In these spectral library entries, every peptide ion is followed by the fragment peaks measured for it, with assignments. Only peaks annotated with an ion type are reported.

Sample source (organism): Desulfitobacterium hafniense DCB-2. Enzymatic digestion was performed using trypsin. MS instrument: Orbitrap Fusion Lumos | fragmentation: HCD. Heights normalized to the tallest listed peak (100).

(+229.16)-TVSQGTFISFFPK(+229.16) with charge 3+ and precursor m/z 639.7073
120.082	63	imm. F
207.114	6	internal SF-CO
230.172	22	intact tag
235.110	3	internal SF
237.169	3	y2^2
303.226	3	a1
331.221	6	b1
376.279	20	y1
430.291	13	b2
473.333	100	y2
499.313	3	b3-H2O
517.323	11	b3
602.391	2	y3-H2O
617.385	3	a4
620.402	14	y3
645.382	10	b4
702.404	17	b5
767.471	5	y4
775.456	7	a6
785.442	21	b6-H2O
803.452	32	b6
836.491	2	y5-H2O
854.505	13	y5
922.526	8	a7
932.511	4	b7-H2O
950.522	18	b7
1063.607	4	b8
1132.627	14	b9-H2O
1150.638	3	b9
1151.646	3	b9+i
Conf.: near certain, 99%